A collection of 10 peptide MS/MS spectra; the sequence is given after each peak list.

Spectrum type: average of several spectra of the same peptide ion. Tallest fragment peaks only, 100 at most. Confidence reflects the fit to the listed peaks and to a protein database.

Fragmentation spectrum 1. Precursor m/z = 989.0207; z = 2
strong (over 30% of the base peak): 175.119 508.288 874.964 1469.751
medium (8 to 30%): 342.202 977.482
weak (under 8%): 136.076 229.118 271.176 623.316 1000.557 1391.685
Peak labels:
* 175.119 = y1 +R
* 508.288 = y4 +GYL
* 623.316 = y5 +D
* 977.482 = y8 +PAW
* 874.964 = y14++
* 229.118 = b2 +LD
* 342.202 = b3 +L
* 1000.557 = b8
* 1469.751 = b12
* 271.176 = y2-NH3
* 1391.685 = y11-NH3
* 136.076 = imm. Y
Peptide: LDLVQFQRPAWDGYLR 90%

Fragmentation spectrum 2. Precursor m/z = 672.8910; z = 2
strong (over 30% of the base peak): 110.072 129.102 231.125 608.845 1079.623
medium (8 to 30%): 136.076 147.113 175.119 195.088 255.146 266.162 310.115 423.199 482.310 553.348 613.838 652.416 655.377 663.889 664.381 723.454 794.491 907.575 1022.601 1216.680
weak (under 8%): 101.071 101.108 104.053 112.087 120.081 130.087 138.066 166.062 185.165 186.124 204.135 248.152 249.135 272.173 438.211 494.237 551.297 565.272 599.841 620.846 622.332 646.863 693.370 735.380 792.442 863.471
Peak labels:
* 175.119 = y1 +R
* 272.173 = y2 +P
* 482.310 = y4 +PL
* 553.348 = y5 +A
* 652.416 = y6 +V
* 723.454 = y7 +A
* 794.491 = y8 +A
* 907.575 = y9 +L
* 1022.601 = y10 +D
* 1079.623 = y11 +G
* 1216.680 = y12 +H
* 608.845 = y12++
* 266.162 = b2 +KH
* 438.211 = b4 +GD
* 551.297 = b5 +L
* 622.332 = b6 +A
* 693.370 = b7 +A
* 792.442 = b8 +V
* 863.471 = b9 +A
* 255.146 = y2-NH3
* 599.841 = y12-H2O++
* 248.152 = b2-H2O
* 249.135 = b2-NH3
* 101.108 = a1
* 663.889 = precursor-H2O++
* 664.381 = precursor-NH3++
* 195.088 = internal HG
* 310.115 = internal HGD
* 423.199 = internal HGDL
* 110.072 = imm. H
* 112.087 = imm. R-NH3
Peptide: KHGDLAAVAPLPR 99%

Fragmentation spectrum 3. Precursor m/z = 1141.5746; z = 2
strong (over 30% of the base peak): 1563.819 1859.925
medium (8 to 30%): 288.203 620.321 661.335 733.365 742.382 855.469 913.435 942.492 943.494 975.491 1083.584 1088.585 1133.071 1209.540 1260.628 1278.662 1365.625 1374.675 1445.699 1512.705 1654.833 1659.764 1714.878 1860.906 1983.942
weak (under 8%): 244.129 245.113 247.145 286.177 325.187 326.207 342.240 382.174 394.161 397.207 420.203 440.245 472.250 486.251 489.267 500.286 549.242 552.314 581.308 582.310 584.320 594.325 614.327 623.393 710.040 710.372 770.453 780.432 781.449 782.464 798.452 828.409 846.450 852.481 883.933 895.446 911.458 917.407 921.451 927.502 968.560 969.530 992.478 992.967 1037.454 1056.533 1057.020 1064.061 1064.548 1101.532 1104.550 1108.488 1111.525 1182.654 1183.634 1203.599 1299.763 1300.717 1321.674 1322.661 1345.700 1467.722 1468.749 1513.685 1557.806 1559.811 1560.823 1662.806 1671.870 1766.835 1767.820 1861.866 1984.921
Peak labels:
* 620.321 = y5
* 1037.454 = y9
* 1108.488 = y10 +A
* 1209.540 = y11 +T
* 1365.625 = y13 +GV
* 1512.705 = y14 +F
* 1659.764 = y15 +F
* 1983.942 = y18 +PNL
* 992.478 = y18++
* 1056.533 = y19++ +K
* 623.393 = b6
* 770.453 = b7 +F
* 1133.071 = precursor-NH3++
* 992.967 = y18++ isotope
* 1057.020 = y19++ isotope
* 1513.685 = y14 isotope
* 1984.921 = y18 isotope
Peptide: LGKPNLFFGVTAGNMDSMINR 90%

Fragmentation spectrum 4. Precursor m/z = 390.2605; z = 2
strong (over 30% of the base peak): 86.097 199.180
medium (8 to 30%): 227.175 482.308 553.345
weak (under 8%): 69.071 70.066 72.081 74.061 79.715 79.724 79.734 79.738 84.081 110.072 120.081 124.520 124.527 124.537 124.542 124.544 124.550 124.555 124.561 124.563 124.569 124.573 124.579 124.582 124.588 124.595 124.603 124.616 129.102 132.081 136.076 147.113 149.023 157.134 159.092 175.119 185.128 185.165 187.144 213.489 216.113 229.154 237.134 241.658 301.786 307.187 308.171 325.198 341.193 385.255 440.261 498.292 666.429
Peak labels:
* 229.154 = y2 +PL
* 385.255 = y3 +R
* 482.308 = y4 +P
* 241.658 = y4++
* 553.345 = y5 +A
* 666.429 = y6 +L
* 227.175 = b2 +LL
* 199.180 = a2
* 157.134 = internal LA-CO
* 185.128 = internal LA
* 325.198 = internal APR
* 70.066 = imm. P
* 86.097 = imm. L/I
Peptide: LLAPRPL 98%

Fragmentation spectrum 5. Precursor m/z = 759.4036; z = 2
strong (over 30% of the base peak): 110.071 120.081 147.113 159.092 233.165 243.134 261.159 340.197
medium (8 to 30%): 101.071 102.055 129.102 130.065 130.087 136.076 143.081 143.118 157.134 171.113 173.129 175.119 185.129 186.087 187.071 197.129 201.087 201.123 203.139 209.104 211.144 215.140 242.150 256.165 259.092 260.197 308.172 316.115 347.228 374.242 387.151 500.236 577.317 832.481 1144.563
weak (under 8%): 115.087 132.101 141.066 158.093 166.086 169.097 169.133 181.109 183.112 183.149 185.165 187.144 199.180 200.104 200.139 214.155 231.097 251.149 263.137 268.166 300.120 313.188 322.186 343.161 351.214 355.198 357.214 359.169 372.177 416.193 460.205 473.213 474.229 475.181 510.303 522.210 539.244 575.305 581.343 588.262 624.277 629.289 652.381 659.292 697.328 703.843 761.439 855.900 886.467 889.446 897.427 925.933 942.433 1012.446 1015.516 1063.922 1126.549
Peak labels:
* 132.101 = y1 +L
* 203.139 = y2 +A
* 340.197 = y3 +H
* 510.303 = y5 +GL
* 581.343 = y6 +A
* 652.381 = y7 +A
* 886.467 = y9 +SF
* 1015.516 = y10 +E
* 1144.563 = y11 +E
* 261.159 = b2 +LF
* 374.242 = b3 +L
* 185.129 = y2-H2O
* 322.186 = y3-H2O
* 1126.549 = y11-H2O
* 233.165 = a2
* 200.104 = internal AAG
* 242.150 = internal AGL
* 308.172 = internal GLH
* 313.188 = internal AAGL
* 372.177 = internal LEE
* 102.055 = imm. E
* 110.071 = imm. H
* 120.081 = imm. F
Peptide: LFLEESFAAGLHAL 99%

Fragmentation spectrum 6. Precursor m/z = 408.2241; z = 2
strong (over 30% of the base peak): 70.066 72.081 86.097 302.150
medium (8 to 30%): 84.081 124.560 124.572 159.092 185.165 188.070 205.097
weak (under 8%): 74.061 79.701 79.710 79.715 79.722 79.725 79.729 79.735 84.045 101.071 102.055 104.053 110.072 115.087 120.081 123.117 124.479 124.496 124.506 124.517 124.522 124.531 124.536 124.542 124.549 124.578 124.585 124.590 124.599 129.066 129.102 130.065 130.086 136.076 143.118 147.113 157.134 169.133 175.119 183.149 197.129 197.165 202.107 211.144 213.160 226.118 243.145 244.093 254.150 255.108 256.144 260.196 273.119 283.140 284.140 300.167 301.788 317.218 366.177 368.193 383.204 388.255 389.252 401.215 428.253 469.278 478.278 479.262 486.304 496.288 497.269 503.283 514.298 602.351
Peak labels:
* 205.097 = y1 +W
* 302.150 = y2 +P
* 243.145 = b2 +KN
* 300.167 = b3 +G
* 401.215 = b4 +T
* 514.298 = b5 +L
* 284.140 = y2-H2O
* 226.118 = b2-NH3
* 283.140 = b3-NH3
* 383.204 = b4-H2O
* 496.288 = b5-H2O
* 497.269 = b5-NH3
* 486.304 = a5
* 183.149 = internal LP-CO
* 211.144 = internal LP
* 255.108 = internal NGT-H2O
* 273.119 = internal NGT
* 70.066 = imm. P
* 74.061 = imm. T
* 84.081 = imm. K-NH3
* 86.097 = imm. L/I
* 159.092 = imm. W
Peptide: KNGTLPW 98%

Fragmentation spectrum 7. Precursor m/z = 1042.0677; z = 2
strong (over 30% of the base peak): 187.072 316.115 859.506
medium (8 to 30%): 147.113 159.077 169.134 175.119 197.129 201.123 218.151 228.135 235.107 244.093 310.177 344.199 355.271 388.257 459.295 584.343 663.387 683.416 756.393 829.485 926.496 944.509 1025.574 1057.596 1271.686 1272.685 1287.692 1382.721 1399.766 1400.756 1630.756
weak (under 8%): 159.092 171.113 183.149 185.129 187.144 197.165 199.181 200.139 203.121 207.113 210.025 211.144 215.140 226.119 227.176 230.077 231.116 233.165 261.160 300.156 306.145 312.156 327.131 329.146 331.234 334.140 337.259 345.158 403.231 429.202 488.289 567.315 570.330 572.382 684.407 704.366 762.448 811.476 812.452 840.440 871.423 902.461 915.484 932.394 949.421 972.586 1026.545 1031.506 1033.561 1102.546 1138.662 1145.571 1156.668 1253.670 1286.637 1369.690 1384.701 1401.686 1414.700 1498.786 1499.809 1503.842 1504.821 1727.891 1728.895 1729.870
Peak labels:
* 147.113 = y1 +K
* 218.151 = y2 +A
* 331.234 = y3 +L
* 388.257 = y4 +G
* 459.295 = y5 +A
* 572.382 = y6 +L
* 829.485 = y8 +EQ
* 944.509 = y9 +D
* 1057.596 = y10 +L
* 1156.668 = y11 +V
* 1271.686 = y12 +D
* 1399.766 = y13 +Q
* 1498.786 = y14 +V
* 1728.895 = y16 +N[+0.9840]D
* 355.271 = b3 +KLI
* 684.407 = b6 +N[+0.9840]DV
* 812.452 = b7 +Q
* 1026.545 = b9 +DV
* 570.330 = b10++ +L
* 756.393 = b13++ +DEQ
* 200.139 = y2-H2O
* 201.123 = y2-NH3
* 683.416 = y7-NH3
* 811.476 = y8-H2O
* 926.496 = y9-H2O
* 1138.662 = y11-H2O
* 1253.670 = y12-H2O
* 1382.721 = y13-NH3
* 337.259 = b3-H2O
* 567.315 = b5-H2O
* 1033.561 = precursor-NH3++
* 1272.685 = y12 isotope
* 1400.756 = y13 isotope
* 1499.809 = y14 isotope
* 1729.870 = y16 isotope
Peptide: KLIN[+0.9840]DVQDVLDEQLAGLAK 95%; else KLINDVQ[+0.9840]DVLDEQLAGLAK 5%
The site of the modification is ambiguous.

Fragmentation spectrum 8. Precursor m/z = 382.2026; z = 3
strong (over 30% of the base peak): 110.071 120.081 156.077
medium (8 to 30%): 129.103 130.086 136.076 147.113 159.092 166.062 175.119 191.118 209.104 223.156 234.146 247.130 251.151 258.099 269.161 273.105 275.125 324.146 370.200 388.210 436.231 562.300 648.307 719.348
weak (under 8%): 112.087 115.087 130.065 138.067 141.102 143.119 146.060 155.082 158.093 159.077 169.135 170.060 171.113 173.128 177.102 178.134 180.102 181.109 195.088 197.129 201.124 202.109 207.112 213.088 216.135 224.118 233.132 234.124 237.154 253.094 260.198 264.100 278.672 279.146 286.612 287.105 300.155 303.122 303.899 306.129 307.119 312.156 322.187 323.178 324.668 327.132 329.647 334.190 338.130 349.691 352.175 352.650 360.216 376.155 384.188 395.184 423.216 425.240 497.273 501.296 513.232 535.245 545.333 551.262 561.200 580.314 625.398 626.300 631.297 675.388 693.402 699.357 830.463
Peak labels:
* 156.077 = y1 +H
* 269.161 = y2 +I
* 384.188 = y3 +D
* 497.273 = y4 +L
* 251.151 = b2 +LH
* 388.210 = b3 +H
* 501.296 = b4 +I
* 324.668 = b5++ +M[+15.9949]
* 138.067 = y1-H2O
* 580.314 = y5-CH4SO
* 626.300 = y5-H2O
* 693.402 = y6-CH4SO
* 830.463 = y7-CH4SO
* 370.200 = b3-H2O
* 223.156 = a2
* 360.216 = a3
* 376.155 = internal M[+15.9949]LD
* 535.245 = internal HHIM[+15.9949]
* 110.071 = imm. H
Peptide: LHHIM[+15.9949]LDIH 99%

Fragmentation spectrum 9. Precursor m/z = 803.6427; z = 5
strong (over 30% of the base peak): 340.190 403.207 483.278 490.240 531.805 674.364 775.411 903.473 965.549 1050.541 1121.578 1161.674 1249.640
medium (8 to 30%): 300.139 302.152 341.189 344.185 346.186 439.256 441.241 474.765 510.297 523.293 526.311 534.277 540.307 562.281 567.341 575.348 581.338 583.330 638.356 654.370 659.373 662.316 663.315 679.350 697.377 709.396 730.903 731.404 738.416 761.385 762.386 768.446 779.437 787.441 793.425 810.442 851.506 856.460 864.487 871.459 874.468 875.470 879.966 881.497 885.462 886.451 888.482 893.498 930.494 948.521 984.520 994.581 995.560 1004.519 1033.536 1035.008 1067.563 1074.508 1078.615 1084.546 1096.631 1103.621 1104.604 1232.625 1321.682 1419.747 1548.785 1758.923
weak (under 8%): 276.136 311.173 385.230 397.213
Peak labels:
* 346.186 = y3 +GNR
* 403.207 = y4 +G
* 490.240 = y5 +S
* 674.364 = y7 +IA
* 775.411 = y8 +T
* 903.473 = y9 +Q
* 1050.541 = y10 +F
* 1121.578 = y11 +A
* 1249.640 = y12 +Q
* 1419.747 = y14 +VA
* 1548.785 = y15 +E
* 1758.923 = y17 +PI
* 879.966 = y17++
* 930.494 = y18++ +T
* 738.416 = b7
* 851.506 = b8 +L
* 965.549 = b9 +N
* 483.278 = b9++
* 531.805 = b10++ +P
* 1161.674 = b11 +V
* 581.338 = b11++
* 730.903 = b14++ +PAM
* 787.441 = b15++ +L
* 885.462 = y9-H2O
* 886.451 = y9-NH3
* 871.459 = y17-NH3++
* 948.521 = b9-NH3
* 474.765 = b9-NH3++
* 523.293 = b10-NH3++
* 276.136 = internal FQ
* 300.139 = internal PAM
* 311.173 = internal NPV
* 340.190 = internal PIE
* 341.189 = internal PKD
* 439.256 = internal PIEV
* 441.241 = internal TPIE
* 510.297 = internal PIEVA
* 526.311 = internal PAMLL
* 583.330 = internal PAMLLG
* 638.356 = internal PIEVAQ
* 731.404 = b14++ isotope
Peptide: LGVPKDQLNPVPAMLLGALNLTPIEVAQAFQTIASGGNR 99%

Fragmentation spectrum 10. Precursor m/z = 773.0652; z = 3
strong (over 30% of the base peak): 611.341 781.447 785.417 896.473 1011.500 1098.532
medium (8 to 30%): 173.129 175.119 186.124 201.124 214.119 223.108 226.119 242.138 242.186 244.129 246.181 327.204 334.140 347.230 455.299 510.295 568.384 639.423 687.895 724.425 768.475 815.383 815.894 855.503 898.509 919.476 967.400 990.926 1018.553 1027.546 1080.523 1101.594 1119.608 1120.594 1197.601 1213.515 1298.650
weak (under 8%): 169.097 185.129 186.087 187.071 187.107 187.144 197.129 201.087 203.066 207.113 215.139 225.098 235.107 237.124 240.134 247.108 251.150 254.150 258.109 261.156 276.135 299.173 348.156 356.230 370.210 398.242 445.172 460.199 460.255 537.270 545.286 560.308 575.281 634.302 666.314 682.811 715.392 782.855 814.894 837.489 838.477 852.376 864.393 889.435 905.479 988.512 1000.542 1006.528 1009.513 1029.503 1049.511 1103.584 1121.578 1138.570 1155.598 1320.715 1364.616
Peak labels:
* 246.181 = y2 +VK
* 347.230 = y3 +T
* 510.295 = y4 +Y
* 611.341 = y5 +T
* 724.425 = y6 +I
* 781.447 = y7 +G
* 896.473 = y8 +D
* 1011.500 = y9 +D
* 1098.532 = y10 +S
* 1197.601 = y11 +V
* 1298.650 = y12 +T
* 242.186 = b2 +LK
* 1120.594 = b10
* 1080.523 = y10-H2O
* 1029.503 = y19-H2O++
Peptide: LKN[+0.9840]VLAESYTVSDDGITYTVK 99%

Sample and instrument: The sample material stems from Escherichia coli. Ion dissociation was performed by HCD.